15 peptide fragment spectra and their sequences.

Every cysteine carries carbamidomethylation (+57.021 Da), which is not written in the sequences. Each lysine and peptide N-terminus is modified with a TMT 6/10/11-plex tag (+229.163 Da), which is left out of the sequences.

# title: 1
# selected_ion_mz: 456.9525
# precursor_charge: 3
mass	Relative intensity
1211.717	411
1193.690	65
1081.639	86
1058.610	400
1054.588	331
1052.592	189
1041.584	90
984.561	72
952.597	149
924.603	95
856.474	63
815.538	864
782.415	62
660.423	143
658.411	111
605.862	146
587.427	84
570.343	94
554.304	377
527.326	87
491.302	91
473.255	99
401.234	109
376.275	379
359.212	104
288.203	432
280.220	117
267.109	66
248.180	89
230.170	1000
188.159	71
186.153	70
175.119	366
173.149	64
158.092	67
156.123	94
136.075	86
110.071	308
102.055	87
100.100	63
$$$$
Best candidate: KLDHEIR
ID confidence: highly likely
Other contenders: nothing close
Precursor mass error: +4.8 ppm
Order taken from the database: L2-D3
Peak assignments:
175.119  y1
288.203  y2
554.304  y4
782.415  y6
587.427  b1
815.538  b3
952.597  b4
1081.639  b5
158.092  y1-17
924.603  a4
102.055  imm. E
110.071  imm. H
230.170  cleaved tag

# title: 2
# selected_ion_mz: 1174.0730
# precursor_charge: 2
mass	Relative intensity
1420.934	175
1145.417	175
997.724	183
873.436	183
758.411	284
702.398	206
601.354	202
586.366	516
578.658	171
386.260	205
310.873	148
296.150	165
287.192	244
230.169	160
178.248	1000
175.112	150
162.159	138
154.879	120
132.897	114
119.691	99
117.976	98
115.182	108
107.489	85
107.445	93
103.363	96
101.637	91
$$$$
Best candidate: GVSQTGTPVCEEDGDAGLGIR
ID confidence: highly likely
Other contenders: nothing close
Precursor mass error: -0.4 ppm
Order taken from the database: S3-Q4, G6-E12, G14-D15, A16-R21
Peak assignments:
586.366  y6
758.411  y8
873.436  y9
287.192  b1
386.260  b2
601.354  b4
702.398  b5
230.169  cleaved tag

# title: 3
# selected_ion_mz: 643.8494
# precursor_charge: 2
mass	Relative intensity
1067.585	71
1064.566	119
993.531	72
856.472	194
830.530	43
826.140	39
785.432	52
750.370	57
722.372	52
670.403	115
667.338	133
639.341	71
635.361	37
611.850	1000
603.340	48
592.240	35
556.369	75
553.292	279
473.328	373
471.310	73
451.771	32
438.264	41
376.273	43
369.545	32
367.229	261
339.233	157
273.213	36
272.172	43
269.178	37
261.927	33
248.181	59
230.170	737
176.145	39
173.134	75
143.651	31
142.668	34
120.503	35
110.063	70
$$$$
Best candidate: HADNM[+15.9949]PK
ID confidence: almost certain
Other contenders: nothing close
Precursor mass error: -0.9 ppm
Order taken from the database: none
Peak assignments:
376.273  y1
473.328  y2
367.229  b1
438.264  b2
553.292  b3
667.338  b4
556.369  y3-64
603.340  y3-17
785.432  y5-64
856.472  y6-64
750.370  b5-64
339.233  a1
639.341  a4
611.850  parent-64^2+
230.170  cleaved tag

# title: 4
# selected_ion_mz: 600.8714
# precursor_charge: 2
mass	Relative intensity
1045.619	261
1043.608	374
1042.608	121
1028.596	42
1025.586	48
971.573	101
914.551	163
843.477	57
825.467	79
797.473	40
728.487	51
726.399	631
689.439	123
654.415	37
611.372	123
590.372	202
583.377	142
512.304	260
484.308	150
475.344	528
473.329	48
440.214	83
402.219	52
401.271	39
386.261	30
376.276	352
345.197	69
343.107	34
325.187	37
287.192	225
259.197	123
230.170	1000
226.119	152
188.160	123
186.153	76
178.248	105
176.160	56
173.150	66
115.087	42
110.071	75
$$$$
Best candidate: GPQVDVK
ID confidence: almost certain
Other contenders: nothing close
Precursor mass error: +0.2 ppm
Order taken from the database: P2-Q3
Peak assignments:
376.276  y1
475.344  y2
590.372  y3
689.439  y4
914.551  y6
287.192  b1
512.304  b3
611.372  b4
726.399  b5
825.467  b6
259.197  a1
484.308  a3
583.377  a4
797.473  a6
226.119  int(PQ)
325.187  int(PQV)
440.214  int(PQVD)
230.170  cleaved tag

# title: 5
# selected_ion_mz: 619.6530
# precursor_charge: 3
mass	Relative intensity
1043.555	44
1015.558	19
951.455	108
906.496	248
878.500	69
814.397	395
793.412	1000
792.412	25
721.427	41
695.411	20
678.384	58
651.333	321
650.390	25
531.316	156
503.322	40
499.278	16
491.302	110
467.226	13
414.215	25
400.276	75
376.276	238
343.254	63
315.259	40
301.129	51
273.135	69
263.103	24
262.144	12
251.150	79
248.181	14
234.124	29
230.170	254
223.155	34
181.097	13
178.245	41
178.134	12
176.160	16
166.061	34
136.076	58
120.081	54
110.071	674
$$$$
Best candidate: LGMFDLHYCDK
ID confidence: almost certain
Other contenders: nothing close
Precursor mass error: +0.3 ppm
Order taken from the database: none
Peak assignments:
376.276  y1
491.302  y2
651.333  y3
814.397  y4
951.455  y5
343.254  b1
400.276  b2
531.316  b3
678.384  b4
793.412  b5
906.496  b6
1043.555  b7
467.226  y5-18^2+
315.259  a1
503.322  a3
650.390  a4
878.500  a6
1015.558  a7
223.155  int(LH-28)
251.150  int(LH)
263.103  int(FD)
273.135  int(HY-28)
301.129  int(HY)
414.215  int(LHY)
110.071  imm. H
120.081  imm. F
136.076  imm. Y
230.170  cleaved tag

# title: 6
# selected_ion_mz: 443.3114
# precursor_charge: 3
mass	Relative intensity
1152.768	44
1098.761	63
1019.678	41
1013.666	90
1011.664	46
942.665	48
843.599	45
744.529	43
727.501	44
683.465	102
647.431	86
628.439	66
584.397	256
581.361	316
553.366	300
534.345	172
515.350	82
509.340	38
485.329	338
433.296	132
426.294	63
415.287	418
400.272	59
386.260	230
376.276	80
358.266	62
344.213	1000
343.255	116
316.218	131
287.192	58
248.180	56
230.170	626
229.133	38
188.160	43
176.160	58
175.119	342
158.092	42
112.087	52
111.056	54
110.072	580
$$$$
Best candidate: GVVVVIKR
ID confidence: almost certain
Other contenders: nothing close
Precursor mass error: +0.5 ppm
Order taken from the database: I6-K7
Peak assignments:
175.119  y1
744.529  y4
843.599  y5
942.665  y6
287.192  b1
386.260  b2
485.329  b3
584.397  b4
683.465  b5
158.092  y1-17
515.350  y2-17
628.439  y3-17
727.501  y4-17
358.266  a2
112.087  imm. R-17
230.170  cleaved tag

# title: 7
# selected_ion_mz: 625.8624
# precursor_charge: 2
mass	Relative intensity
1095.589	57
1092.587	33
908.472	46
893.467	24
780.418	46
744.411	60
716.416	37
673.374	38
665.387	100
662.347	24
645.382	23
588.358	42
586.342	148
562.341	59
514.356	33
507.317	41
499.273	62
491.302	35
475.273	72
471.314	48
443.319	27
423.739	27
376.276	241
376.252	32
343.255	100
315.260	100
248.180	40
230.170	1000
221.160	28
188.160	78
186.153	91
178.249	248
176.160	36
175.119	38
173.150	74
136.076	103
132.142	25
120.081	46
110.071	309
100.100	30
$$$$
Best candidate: LQDSAMK
ID confidence: almost certain
Other contenders: nothing close
Precursor mass error: -0.3 ppm
Order taken from the database: none
Peak assignments:
376.276  y1
507.317  y2
665.387  y4
780.418  y5
908.472  y6
343.255  b1
471.314  b2
586.342  b3
673.374  b4
744.411  b5
315.260  a1
443.319  a2
645.382  a4
716.416  a5
230.170  cleaved tag

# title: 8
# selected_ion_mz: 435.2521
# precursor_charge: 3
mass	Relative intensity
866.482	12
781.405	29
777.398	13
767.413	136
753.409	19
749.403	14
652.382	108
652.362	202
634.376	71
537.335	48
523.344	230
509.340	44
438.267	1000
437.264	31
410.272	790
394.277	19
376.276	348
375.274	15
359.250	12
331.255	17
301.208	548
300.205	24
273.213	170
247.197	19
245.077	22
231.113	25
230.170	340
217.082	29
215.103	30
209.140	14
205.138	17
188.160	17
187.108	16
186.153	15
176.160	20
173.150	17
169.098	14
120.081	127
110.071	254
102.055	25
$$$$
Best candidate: AHVDEFK
ID confidence: almost certain
Other contenders: nothing close
Precursor mass error: +0.5 ppm
Order taken from the database: none
Peak assignments:
376.276  y1
523.344  y2
652.382  y3
767.413  y4
866.482  y5
301.208  b1
438.267  b2
537.335  b3
652.362  b4
781.405  b5
359.250  y1-17
634.376  y3-18
749.403  y4-18
273.213  a1
410.272  a2
509.340  a3
753.409  a5
187.108  int(VD-28)
215.103  int(VD)
217.082  int(DE-28)
245.077  int(DE)
102.055  imm. E
110.071  imm. H
120.081  imm. F
230.170  cleaved tag

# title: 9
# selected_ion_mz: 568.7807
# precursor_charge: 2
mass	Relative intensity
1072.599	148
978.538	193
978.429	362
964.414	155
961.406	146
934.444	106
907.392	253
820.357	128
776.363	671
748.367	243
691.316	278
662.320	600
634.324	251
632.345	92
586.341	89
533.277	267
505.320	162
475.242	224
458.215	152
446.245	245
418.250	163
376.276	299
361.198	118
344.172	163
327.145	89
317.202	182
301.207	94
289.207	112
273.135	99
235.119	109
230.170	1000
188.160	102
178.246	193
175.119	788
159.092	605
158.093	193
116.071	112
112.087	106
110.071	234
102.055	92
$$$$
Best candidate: SESENWR
ID confidence: almost certain
Other contenders: nothing close
Precursor mass error: +0.7 ppm
Order taken from the database: none
Peak assignments:
175.119  y1
361.198  y2
475.242  y3
691.316  y5
820.357  y6
317.202  b1
446.245  b2
533.277  b3
662.320  b4
776.363  b5
158.093  y1-17
344.172  y2-17
458.215  y3-17
289.207  a1
418.250  a2
634.324  a4
748.367  a5
102.055  imm. E
112.087  imm. R-17
159.092  imm. W
230.170  cleaved tag

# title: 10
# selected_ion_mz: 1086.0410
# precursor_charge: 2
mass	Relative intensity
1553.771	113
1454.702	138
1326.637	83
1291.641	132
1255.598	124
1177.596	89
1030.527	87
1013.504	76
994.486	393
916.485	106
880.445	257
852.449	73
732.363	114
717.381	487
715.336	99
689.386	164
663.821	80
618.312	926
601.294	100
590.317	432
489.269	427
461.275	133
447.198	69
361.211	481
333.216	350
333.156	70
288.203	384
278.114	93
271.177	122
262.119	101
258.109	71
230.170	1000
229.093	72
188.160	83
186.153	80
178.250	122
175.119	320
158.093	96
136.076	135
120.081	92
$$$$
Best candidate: MQEVYNFNAINNSEIR
ID confidence: almost certain
Other contenders: nothing close
Precursor mass error: -0.3 ppm
Order taken from the database: N12-E14
Peak assignments:
175.119  y1
288.203  y2
732.363  y6
916.485  y8
1030.527  y9
1177.596  y10
1291.641  y11
1454.702  y12
361.211  b1
489.269  b2
618.312  b3
717.381  b4
880.445  b5
994.486  b6
1255.598  b8
1326.637  b9
1553.771  b11
158.093  y1-17
271.177  y2-17
715.336  y6-17
1013.504  y9-17
333.216  a1
461.275  a2
590.317  a3
689.386  a4
852.449  a5
229.093  int(NN)
258.109  int(QE)
262.119  int(NF)
278.114  int(YN)
333.156  int(FNA)
447.198  int(NFNA)
120.081  imm. F
136.076  imm. Y
230.170  cleaved tag

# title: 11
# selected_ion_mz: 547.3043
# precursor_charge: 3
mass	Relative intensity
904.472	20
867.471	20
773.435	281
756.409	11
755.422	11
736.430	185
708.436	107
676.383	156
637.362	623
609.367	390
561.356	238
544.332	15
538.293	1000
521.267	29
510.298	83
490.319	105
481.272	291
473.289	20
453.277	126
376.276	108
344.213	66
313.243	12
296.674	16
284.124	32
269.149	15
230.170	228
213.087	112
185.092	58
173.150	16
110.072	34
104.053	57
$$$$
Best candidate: NHGVVMPDANK
ID confidence: almost certain
Other contenders: nothing close
Precursor mass error: -0.4 ppm
Order taken from the database: none
Peak assignments:
376.276  y1
490.319  y2
561.356  y3
676.383  y4
773.435  y5
904.472  y6
344.213  b1
481.272  b2
538.293  b3
637.362  b4
736.430  b5
867.471  b6
473.289  y2-17
544.332  y3-17
755.422  y5-18
756.409  y5-17
521.267  b3-17
453.277  a2
510.298  a3
609.367  a4
708.436  a5
185.092  int(PD-28)
213.087  int(PD)
284.124  int(PDA)
104.053  imm. M
110.072  imm. H
230.170  cleaved tag

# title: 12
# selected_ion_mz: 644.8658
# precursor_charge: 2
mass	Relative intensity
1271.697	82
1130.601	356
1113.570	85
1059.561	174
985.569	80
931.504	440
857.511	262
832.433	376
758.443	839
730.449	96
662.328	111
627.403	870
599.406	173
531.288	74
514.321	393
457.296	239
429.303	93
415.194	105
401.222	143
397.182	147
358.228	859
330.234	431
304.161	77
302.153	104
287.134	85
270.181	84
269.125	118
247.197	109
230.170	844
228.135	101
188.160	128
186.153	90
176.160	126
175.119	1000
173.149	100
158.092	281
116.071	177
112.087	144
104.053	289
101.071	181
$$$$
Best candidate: QVGLMVQER
ID confidence: almost certain
Other contenders: nothing close
Precursor mass error: -0.1 ppm
Order taken from the database: none
Peak assignments:
175.119  y1
304.161  y2
531.288  y4
662.328  y5
832.433  y7
931.504  y8
358.228  b1
457.296  b2
514.321  b3
627.403  b4
758.443  b5
857.511  b6
985.569  b7
158.092  y1-17
287.134  y2-17
415.194  y3-17
330.234  a1
429.303  a2
599.406  a4
730.449  a5
228.135  int(VQ)
270.181  int(VGL)
302.153  int(GLM)
401.222  int(VGLM)
101.071  imm. Q
104.053  imm. M
112.087  imm. R-17
230.170  cleaved tag

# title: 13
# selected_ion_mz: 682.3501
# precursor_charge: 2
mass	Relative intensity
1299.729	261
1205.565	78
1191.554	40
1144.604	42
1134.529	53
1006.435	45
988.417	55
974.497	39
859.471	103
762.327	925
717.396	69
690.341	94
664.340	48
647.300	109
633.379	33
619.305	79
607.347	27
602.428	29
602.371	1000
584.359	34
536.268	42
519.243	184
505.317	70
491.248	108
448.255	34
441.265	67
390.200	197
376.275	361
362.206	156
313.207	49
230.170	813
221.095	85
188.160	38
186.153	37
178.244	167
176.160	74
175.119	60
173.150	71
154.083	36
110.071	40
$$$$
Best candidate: CEQDPEK
ID confidence: almost certain
Other contenders: nothing close
Precursor mass error: +0.1 ppm
Order taken from the database: none
Peak assignments:
376.275  y1
505.317  y2
602.371  y3
717.396  y4
974.497  y6
390.200  b1
519.243  b2
647.300  b3
762.327  b4
988.417  b6
584.359  y3-18
362.206  a1
491.248  a2
619.305  a3
230.170  cleaved tag

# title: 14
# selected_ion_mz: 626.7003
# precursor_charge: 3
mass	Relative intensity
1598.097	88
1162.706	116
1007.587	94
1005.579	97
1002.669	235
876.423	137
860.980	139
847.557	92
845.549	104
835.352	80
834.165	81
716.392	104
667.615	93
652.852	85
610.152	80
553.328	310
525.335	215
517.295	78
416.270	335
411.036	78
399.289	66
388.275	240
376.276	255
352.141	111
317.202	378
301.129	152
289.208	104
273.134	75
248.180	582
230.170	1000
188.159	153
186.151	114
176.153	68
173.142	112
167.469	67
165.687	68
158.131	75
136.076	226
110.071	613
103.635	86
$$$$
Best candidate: SVHYCPATKK
ID confidence: almost certain
Other contenders: nothing close
Precursor mass error: -0.6 ppm
Order taken from the database: P6-K9
Peak assignments:
376.276  y1
1002.669  y5
1162.706  y6
317.202  b1
416.270  b2
553.328  b3
716.392  b4
876.423  b5
289.208  a1
388.275  a2
525.335  a3
273.134  int(HY-28)
301.129  int(HY)
110.071  imm. H
136.076  imm. Y
230.170  cleaved tag

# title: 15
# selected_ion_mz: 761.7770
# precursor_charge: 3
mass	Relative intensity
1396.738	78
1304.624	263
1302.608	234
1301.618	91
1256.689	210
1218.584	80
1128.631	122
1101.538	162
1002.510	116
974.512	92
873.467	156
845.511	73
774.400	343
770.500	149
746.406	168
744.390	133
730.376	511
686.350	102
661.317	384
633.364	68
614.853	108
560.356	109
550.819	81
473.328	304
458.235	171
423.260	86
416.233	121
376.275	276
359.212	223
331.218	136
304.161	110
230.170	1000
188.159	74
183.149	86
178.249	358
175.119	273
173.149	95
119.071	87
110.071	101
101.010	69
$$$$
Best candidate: EKEPGEQASVPLSPK
ID confidence: almost certain
Other contenders: nothing close
Precursor mass error: +0.1 ppm
Order taken from the database: K2-E3, P4-E6, A8-V10, P11-L12
Peak assignments:
376.275  y1
473.328  y2
560.356  y3
770.500  y5
359.212  b1
845.511  b3
423.260  b3^2+
1128.631  b6
1256.689  b7
1396.738  b9-18
331.218  a1
230.170  cleaved tag

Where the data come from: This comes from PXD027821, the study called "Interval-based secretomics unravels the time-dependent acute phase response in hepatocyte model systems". Source species: Homo sapiens. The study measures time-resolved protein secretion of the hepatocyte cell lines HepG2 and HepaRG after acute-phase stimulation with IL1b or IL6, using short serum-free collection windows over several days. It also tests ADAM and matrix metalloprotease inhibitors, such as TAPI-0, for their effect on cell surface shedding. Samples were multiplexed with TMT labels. Digestion of the proteins employed trypsin. Mass spectrometer used: Q Exactive.